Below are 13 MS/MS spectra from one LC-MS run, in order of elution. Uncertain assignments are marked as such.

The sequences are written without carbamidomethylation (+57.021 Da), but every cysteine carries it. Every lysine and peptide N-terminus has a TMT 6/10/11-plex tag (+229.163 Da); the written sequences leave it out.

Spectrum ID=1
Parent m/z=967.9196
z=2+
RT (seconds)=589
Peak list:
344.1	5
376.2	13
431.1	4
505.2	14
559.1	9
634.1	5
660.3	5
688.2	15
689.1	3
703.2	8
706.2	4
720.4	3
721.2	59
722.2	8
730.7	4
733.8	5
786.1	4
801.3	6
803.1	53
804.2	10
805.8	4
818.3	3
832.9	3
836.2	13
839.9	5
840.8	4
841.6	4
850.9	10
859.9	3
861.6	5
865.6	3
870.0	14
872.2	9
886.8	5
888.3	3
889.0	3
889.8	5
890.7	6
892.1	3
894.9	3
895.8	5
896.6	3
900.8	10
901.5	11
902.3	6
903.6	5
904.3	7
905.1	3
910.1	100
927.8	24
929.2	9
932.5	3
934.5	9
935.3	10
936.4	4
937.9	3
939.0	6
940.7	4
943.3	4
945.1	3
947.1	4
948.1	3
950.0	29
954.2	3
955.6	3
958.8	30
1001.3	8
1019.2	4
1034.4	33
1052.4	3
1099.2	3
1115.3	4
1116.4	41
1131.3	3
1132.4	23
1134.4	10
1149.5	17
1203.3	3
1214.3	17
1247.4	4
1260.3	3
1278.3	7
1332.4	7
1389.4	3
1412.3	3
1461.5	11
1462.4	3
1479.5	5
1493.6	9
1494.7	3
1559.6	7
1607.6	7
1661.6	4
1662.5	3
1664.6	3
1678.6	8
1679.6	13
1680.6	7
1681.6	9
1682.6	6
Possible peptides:
1) NSQEDS(+79.97)EDSEEK - 95%
Matched peaks: 344.1 [b1], 376.2 [y1], 431.1 [b2], 505.2 [y2], 559.1 [b3], 634.1 [y3], 660.3 [a4], 688.2 [b4], 689.1 [b4 isotope], 703.2 [y4-H2O], 721.2 [y4], 722.2 [y4 isotope], 786.1 [b5-NH3], 803.1 [b5], 804.2 [b5 isotope], 818.3 [y5-H2O], 836.2 [y5], 872.2 [b6-H3PO4], 958.8 [precursor-H2O^2+], 1001.3 [b7-H3PO4], 1034.4 [y7-H3PO4], 1099.2 [b7], 1115.3 [y7-NH3], 1116.4 [b8-H3PO4], 1132.4 [y7], 1149.5 [y8-H3PO4], 1203.3 [b9-H3PO4], 1214.3 [b8], 1247.4 [y8], 1278.3 [y9-H3PO4], 1332.4 [b10-H3PO4], 1412.3 [b10-H2O], 1461.5 [b11-H3PO4], 1462.4 [b11-H3PO4 isotope], 1493.6 [y11-H3PO4], 1494.7 [y11-H3PO4 isotope], 1559.6 [b11]

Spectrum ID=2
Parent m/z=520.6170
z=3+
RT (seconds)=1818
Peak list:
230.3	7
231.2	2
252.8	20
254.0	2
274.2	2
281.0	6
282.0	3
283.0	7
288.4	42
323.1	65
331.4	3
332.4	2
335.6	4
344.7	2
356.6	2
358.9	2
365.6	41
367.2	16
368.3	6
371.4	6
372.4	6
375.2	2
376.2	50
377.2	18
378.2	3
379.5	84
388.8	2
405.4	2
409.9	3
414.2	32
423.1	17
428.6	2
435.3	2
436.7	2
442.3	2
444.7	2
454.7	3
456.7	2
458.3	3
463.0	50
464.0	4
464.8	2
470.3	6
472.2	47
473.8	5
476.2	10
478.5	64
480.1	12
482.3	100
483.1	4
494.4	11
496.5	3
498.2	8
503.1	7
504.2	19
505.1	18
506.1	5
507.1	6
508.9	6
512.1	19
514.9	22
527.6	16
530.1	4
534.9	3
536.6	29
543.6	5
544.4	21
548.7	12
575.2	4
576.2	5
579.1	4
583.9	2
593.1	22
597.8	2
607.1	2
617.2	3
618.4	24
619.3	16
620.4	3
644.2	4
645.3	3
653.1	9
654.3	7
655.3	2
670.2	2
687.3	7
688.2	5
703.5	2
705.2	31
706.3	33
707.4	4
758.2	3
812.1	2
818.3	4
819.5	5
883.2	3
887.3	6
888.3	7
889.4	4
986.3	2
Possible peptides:
1) HHAS(+79.97)ISELK - 95%
Matched peaks: 252.8 [b2^2+], 288.4 [b3^2+], 323.1 [b4-H3PO4^2+], 367.2 [b1], 376.2 [y1], 379.5 [b5-H3PO4^2+], 423.1 [b6-H3PO4^2+], 472.2 [b6^2+], 476.2 [a2], 504.2 [b2], 514.9 [precursor-H2O^3+], 536.6 [b7^2+], 593.1 [b8^2+], 618.4 [y3]

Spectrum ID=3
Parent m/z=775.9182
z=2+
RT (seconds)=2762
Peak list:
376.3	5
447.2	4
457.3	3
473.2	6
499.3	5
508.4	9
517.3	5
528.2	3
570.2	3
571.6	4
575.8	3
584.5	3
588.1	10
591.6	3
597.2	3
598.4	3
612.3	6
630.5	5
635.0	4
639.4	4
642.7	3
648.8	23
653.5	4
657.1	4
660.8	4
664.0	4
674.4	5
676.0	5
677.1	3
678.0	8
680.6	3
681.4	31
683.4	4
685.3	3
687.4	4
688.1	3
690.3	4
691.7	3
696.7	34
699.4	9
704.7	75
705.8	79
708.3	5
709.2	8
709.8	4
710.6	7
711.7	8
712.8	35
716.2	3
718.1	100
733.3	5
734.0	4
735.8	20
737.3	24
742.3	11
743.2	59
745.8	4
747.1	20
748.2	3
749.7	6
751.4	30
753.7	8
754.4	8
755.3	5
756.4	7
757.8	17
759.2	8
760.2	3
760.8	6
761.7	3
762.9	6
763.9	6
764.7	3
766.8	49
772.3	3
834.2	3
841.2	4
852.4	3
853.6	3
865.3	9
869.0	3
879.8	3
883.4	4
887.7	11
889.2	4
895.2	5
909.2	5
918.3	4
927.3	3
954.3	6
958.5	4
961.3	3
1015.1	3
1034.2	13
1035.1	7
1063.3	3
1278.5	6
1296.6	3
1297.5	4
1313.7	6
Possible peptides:
1) LRLSPSPTS(+79.97)QR - 40%
2) LRLSPS(+79.97)PTSQR - 35%
3) LRLSPSPT(+79.97)SQR - 20%
Localization is not certain.
Matched peaks (best match): 473.2 [y4-H3PO4], 499.3 [b2], 584.5 [a3], 681.4 [b4-H2O], 699.4 [b4], 737.3 [y6-H2O], 754.4 [y7-H3PO4], 766.8 [precursor-H2O^2+], 852.4 [y7]

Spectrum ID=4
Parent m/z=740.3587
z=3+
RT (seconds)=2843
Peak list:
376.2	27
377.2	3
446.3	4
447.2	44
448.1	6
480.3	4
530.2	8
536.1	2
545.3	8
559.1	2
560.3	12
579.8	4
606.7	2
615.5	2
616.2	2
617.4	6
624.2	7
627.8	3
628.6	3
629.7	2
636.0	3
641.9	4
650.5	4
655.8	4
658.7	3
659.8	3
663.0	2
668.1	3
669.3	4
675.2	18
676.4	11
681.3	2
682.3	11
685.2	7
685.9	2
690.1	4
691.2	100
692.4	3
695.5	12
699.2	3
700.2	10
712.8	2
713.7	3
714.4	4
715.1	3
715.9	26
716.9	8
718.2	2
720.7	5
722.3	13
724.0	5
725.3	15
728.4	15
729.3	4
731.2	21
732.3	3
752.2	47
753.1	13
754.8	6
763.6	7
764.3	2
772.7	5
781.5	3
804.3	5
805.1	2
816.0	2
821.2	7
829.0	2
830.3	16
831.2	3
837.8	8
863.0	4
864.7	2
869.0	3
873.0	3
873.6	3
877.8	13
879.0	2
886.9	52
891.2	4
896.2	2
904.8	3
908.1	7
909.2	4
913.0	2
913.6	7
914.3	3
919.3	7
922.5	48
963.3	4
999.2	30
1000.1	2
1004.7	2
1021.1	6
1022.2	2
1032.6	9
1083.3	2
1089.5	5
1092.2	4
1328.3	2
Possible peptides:
1) SYGSQPNS(+79.97)PTSEDLAK - 99%
Matched peaks: 376.2 [y1], 377.2 [y1 isotope], 447.2 [y2], 448.1 [y2 isotope], 545.3 [y8^2+], 560.3 [y3], 624.2 [b4], 628.6 [y9^2+], 675.2 [y4], 725.3 [y11-H2O^2+], 752.2 [b5], 753.1 [b5 isotope], 804.3 [y5], 805.1 [y5 isotope], 830.3 [b13^2+], 837.8 [b14-H3PO4^2+], 877.8 [b14-H2O^2+], 886.9 [b14^2+], 922.5 [b15^2+], 963.3 [b7], 1089.5 [y8]

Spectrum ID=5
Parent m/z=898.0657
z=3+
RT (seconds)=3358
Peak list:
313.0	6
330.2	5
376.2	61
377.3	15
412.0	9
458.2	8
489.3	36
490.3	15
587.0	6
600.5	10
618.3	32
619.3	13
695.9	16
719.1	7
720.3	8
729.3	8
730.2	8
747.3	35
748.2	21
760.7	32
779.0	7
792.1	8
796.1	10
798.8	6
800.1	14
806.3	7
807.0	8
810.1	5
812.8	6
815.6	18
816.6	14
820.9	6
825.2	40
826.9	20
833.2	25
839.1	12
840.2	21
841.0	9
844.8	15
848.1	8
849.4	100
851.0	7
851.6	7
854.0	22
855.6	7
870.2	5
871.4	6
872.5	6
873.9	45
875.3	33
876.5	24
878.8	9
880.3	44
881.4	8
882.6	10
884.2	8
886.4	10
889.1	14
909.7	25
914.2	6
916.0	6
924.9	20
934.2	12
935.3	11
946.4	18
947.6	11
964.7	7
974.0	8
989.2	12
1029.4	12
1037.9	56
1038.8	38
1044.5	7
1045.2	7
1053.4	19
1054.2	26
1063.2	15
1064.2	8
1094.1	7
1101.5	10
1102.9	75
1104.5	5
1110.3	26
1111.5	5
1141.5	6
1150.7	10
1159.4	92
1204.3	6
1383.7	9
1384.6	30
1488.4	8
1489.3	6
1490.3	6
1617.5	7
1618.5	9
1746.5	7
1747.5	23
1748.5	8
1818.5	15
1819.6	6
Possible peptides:
1) AESSDSGAES(+79.97)EEEEAQEELK - 70%
2) AES(+79.97)SDSGAESEEEEAQEELK - 10%
3) AESS(+79.97)DSGAESEEEEAQEELK - 10%
4) AESSDS(+79.97)GAESEEEEAQEELK - 5%
Localization is not certain.
Matched peaks (best match): 376.2 [y1], 377.3 [y1 isotope], 412.0 [b2-H2O], 489.3 [y2], 490.3 [y2 isotope], 618.3 [y3], 619.3 [y3 isotope], 695.9 [b12-H3PO4^2+], 719.1 [b5], 729.3 [y4-H2O], 747.3 [y4], 748.2 [y4 isotope], 760.7 [b13-H3PO4^2+], 800.1 [b13-H2O^2+], 806.3 [b6], 815.6 [y11^2+], 825.2 [b14-H3PO4^2+], 873.9 [b14^2+], 875.3 [y5], 880.3 [y12^2+], 909.7 [b15^2+], 934.2 [b8], 946.4 [y6], 989.2 [b17-H3PO4^2+], 1037.9 [b17^2+], 1053.4 [b18-H3PO4^2+], 1063.2 [b9], 1064.2 [b9 isotope], 1102.9 [b18^2+], 1110.3 [b19-H3PO4^2+], 1159.4 [b19^2+], 1204.3 [y8], 1488.4 [b12], 1489.3 [b12 isotope], 1617.5 [b13], 1618.5 [b13 isotope], 1746.5 [b14]

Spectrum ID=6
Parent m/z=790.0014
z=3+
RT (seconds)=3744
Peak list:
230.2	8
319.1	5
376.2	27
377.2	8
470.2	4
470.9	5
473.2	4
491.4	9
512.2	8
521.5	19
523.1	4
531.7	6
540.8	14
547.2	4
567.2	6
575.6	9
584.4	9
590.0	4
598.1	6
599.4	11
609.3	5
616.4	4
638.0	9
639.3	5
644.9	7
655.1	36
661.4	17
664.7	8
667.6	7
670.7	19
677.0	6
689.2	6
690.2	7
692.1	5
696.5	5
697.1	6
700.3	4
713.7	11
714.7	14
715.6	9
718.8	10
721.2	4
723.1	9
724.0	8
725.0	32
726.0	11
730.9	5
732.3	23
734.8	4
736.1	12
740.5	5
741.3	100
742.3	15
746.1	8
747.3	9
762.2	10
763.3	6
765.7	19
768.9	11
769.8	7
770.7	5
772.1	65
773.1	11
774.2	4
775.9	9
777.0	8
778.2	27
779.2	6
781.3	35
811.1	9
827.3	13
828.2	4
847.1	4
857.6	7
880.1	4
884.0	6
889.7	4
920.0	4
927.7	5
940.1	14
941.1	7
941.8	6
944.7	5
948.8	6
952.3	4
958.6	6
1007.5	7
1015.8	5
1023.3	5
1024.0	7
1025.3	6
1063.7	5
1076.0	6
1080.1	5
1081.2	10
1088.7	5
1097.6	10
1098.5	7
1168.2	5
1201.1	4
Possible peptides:
1) SDS(+79.97)DLLTCSPTEDATM(+15.99)GSR - 50%
2) S(+79.97)DSDLLTCSPTEDATM(+15.99)GSR - 45%
Localization is not certain.
Matched peaks (best match): 319.1 [y3], 521.5 [b7^2+], 540.8 [y10^2+], 567.2 [y5], 584.4 [y11^2+], 599.4 [b3], 616.4 [b4-H3PO4], 664.7 [y12^2+], 827.3 [b5], 828.2 [b5 isotope], 920.0 [y17-H3PO4^2+], 1097.6 [b18^2+]

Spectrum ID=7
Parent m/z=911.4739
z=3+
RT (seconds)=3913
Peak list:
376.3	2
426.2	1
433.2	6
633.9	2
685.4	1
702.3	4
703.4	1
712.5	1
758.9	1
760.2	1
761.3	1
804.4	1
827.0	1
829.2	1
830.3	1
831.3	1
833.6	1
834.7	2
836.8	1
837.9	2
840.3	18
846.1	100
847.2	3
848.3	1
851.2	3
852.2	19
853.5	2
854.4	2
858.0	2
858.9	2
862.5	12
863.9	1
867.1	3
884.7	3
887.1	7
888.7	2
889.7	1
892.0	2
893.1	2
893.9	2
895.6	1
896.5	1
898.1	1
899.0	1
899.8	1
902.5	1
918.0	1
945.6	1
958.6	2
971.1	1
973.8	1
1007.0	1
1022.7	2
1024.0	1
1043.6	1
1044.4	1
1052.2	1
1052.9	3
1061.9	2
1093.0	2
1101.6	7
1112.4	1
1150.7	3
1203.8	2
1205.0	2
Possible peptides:
1) KDQGPEVGVS(+79.97)NRS(+79.97)LVDGK - 90%
Matched peaks: 433.2 [y2], 702.3 [b2], 703.4 [b2 isotope], 854.4 [b12-H3PO4^2+], 1093.0 [b15^2+], 1101.6 [b16-H3PO4^2+], 1150.7 [b16^2+]

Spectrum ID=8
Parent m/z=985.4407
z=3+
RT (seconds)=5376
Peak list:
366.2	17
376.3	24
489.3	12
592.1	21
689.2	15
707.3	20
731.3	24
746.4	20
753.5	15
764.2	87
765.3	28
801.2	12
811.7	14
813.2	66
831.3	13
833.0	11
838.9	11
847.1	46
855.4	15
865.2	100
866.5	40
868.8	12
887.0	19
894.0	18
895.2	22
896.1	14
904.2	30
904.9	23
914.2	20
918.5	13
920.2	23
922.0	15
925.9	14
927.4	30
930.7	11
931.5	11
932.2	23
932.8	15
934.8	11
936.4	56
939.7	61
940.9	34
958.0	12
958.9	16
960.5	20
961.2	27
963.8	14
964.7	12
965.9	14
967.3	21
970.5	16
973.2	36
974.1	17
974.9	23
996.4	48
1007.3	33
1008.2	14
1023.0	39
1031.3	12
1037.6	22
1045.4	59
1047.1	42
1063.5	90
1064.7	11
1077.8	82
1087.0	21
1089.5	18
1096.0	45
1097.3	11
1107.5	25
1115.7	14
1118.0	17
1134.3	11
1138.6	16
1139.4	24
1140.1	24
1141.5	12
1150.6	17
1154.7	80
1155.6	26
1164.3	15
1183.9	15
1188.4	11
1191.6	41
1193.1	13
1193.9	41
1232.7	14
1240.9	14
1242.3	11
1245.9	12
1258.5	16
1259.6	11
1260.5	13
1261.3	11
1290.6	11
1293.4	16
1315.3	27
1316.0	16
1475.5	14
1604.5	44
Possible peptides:
1) LSDGEYIS(+79.97)DGEEGEDAITGDTDK - 90%
2) LS(+79.97)DGEYISDGEEGEDAITGDTDK - 5%
Localization is not certain.
Matched peaks (best match): 592.1 [y3], 689.2 [b11-H3PO4^2+ or y4-H2O], 707.3 [y4], 731.3 [b5], 764.2 [y5], 765.3 [y5 isotope], 831.3 [b13^2+], 865.2 [y6], 904.2 [b15-H3PO4^2+], 939.7 [b16-H3PO4^2+], 996.4 [b17-H3PO4^2+], 1007.3 [b7], 1008.2 [b7 isotope], 1031.3 [y8-H2O or y17^2+], 1045.4 [b17^2+], 1047.1 [b18-H3PO4^2+], 1063.5 [y18-H3PO4^2+], 1087.0 [b18-H2O^2+], 1096.0 [b18^2+], 1164.3 [y9], 1240.9 [b22-H3PO4^2+], 1293.4 [y10], 1475.5 [b11], 1604.5 [b12]

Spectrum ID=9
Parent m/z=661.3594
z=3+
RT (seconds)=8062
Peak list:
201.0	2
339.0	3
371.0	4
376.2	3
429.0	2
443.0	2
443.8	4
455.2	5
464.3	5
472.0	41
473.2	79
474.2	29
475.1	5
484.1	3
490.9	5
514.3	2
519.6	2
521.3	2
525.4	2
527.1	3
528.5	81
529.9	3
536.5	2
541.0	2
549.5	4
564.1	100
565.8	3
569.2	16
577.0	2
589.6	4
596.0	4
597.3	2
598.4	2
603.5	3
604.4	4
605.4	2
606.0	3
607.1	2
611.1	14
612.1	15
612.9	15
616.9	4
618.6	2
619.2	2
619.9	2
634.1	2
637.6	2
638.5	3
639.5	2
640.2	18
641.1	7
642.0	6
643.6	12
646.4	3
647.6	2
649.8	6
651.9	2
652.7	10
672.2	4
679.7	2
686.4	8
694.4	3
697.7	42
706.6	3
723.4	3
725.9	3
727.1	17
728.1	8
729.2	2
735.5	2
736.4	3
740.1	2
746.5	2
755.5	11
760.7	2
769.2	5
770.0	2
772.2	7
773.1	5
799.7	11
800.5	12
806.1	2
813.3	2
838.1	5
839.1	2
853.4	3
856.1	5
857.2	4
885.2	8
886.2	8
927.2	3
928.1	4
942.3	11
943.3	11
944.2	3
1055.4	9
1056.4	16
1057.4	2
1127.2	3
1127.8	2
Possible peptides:
1) SVNEILGLAESS(+79.97)PK - 95%
Matched peaks: 376.2 [y1], 472.0 [b7^2+], 473.2 [y2], 474.2 [y2 isotope], 528.5 [b8^2+], 564.1 [b9^2+], 640.2 [y3], 727.1 [y4], 728.1 [y4 isotope], 755.5 [b12^2+], 772.2 [b5], 838.1 [y5-H2O], 839.1 [y5-H2O isotope], 856.1 [y5], 885.2 [b6], 927.2 [y6], 942.3 [b7], 1055.4 [b8]

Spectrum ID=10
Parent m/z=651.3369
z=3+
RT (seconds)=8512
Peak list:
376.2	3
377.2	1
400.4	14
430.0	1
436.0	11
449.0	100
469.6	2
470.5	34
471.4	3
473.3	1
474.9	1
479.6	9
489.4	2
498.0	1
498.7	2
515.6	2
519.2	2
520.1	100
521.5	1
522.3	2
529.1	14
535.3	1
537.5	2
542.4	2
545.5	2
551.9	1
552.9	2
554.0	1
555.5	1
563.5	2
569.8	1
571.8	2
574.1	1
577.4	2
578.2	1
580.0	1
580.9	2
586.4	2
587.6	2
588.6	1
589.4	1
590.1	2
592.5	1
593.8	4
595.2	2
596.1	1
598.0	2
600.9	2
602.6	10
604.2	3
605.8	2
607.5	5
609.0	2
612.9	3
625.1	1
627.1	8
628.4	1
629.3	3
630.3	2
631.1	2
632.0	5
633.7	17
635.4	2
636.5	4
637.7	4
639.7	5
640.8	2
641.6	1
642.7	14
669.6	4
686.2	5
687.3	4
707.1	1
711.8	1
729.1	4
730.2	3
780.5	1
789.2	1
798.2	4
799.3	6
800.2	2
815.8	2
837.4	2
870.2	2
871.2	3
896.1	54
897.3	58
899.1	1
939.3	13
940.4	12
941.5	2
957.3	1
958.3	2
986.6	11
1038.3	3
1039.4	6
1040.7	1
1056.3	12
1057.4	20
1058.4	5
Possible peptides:
1) DLDLLASVPS(+79.97)PSSVSR - 75%
2) DLDLLASVPSPSSVS(+79.97)R - 10%
3) DLDLLASVPSPSS(+79.97)VSR - 10%
Localization is not certain.
Matched peaks (best match): 400.4 [y7^2+ or b5^2+], 449.0 [y8^2+ or y9-H3PO4^2+], 529.1 [b8^2+], 632.0 [y6], 633.7 [y12^2+], 686.2 [b4], 798.2 [y8-H3PO4], 896.1 [y8], 897.3 [y9-H3PO4], 939.3 [b7-H2O], 1056.3 [b8]

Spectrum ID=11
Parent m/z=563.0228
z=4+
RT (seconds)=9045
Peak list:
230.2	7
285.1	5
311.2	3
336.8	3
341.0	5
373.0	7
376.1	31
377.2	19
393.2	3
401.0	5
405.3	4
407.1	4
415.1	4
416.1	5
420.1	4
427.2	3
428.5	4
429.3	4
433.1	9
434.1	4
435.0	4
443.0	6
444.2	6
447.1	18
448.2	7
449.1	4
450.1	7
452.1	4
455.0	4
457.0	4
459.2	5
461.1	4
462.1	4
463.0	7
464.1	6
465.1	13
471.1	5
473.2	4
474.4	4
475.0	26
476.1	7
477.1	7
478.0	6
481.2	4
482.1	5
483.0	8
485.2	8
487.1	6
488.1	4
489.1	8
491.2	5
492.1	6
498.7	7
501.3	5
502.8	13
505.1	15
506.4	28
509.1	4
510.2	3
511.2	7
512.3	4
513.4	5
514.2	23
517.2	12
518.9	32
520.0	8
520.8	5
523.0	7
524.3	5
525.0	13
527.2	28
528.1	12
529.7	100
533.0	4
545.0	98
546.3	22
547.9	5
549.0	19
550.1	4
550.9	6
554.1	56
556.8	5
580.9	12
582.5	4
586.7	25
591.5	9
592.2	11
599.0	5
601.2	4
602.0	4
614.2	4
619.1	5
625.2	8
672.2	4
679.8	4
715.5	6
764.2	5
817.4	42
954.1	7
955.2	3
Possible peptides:
1) EELAS(+79.97)DLEEMATSSAK - 90%
Matched peaks: 376.1 [y1], 447.1 [y2], 448.2 [y2 isotope], 517.2 [y3-NH3], 527.2 [y8^2+], 592.2 [y9^2+]

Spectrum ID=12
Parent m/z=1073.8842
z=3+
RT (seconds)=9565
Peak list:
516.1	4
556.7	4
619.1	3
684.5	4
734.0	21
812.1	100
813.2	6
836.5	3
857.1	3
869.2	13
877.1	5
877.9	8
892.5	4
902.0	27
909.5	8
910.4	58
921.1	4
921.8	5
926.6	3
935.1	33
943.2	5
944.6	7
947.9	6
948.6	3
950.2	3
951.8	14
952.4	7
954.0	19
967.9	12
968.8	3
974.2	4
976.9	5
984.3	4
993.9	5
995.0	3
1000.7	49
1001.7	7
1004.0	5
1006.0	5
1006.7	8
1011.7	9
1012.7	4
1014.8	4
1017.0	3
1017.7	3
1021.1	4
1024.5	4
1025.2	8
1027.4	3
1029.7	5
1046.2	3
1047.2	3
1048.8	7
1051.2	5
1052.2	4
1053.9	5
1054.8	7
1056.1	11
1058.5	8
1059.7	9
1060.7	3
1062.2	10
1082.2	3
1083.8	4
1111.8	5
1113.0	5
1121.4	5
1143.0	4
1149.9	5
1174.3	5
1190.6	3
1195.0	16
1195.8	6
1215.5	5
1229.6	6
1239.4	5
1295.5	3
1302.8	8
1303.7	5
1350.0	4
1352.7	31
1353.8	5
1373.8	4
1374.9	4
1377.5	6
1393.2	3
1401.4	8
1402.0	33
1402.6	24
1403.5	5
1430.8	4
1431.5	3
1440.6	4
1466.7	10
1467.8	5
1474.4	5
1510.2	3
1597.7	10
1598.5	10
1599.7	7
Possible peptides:
1) GTQPGLQEAQQVRPVT(+79.97)PSGFSEVVGSALA - 90%
Matched peaks: 734.0 [b12^2+], 812.1 [b13^2+], 910.4 [b15^2+], 951.8 [b16-H3PO4^2+], 1000.7 [b16^2+], 1195.0 [b20^2+], 1302.8 [b22^2+], 1402.0 [b24^2+], 1402.6 [y15-H3PO4], 1403.5 [y15-H3PO4 isotope], 1466.7 [b12], 1467.8 [b12 isotope], 1597.7 [y16]

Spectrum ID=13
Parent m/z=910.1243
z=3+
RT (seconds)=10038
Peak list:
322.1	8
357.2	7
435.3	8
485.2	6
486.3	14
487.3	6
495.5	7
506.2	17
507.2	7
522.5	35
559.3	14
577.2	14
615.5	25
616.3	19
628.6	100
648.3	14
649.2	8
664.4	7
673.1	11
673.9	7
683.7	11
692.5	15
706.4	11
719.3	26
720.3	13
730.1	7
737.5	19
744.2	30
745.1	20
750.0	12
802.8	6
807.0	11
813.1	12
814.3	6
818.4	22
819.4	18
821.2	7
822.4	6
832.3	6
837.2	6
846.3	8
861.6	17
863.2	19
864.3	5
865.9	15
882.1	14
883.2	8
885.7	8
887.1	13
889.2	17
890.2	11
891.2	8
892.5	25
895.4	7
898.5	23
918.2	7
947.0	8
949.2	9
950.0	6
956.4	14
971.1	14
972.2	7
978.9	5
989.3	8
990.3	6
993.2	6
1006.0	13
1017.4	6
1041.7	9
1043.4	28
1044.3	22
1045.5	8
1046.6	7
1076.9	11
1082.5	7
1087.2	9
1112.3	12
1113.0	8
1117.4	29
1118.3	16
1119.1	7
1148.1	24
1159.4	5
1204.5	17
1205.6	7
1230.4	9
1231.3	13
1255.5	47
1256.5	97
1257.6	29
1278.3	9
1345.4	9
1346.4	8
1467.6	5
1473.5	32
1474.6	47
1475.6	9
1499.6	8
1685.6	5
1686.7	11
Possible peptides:
1) ASY(+79.97)ISSAQLDQPDPGAVAAAAIFR - 95%
Matched peaks: 322.1 [y2], 506.2 [y4], 507.2 [y4 isotope], 522.5 [y11^2+], 577.2 [y5], 628.6 [y13^2+], 648.3 [y6], 649.2 [y6 isotope], 692.5 [y14^2+], 719.3 [y7], 720.3 [y7 isotope], 744.2 [b4], 750.0 [y15^2+], 813.1 [b5-H2O], 814.3 [b5-H2O isotope], 818.4 [y8], 918.2 [b6], 949.2 [y19^2+], 956.4 [b16^2+], 989.3 [b7], 1043.4 [y11], 1044.3 [y11 isotope], 1076.9 [b19^2+], 1117.4 [b8], 1118.3 [b8 isotope], 1204.5 [b22^2+], 1230.4 [b9], 1255.5 [y13], 1345.4 [b10], 1346.4 [b10 isotope], 1473.5 [b11], 1685.6 [b13]

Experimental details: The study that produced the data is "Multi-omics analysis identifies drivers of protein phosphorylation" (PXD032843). The analysed material came from Mus musculus. Experimental condition: strain: Collaborative Cross strains (mixed in multiplex); material: liver; treatment: fasted 6 hours; extract: Fe-NTA phosphopeptide enrichment; multiplexed samples: male and female mice of 58 Collaborative Cross strains plus pooled reference. Protease: trypsin. Ion dissociation was performed by CID. Fragment masses are of low resolution, good to about 0.5 m/z.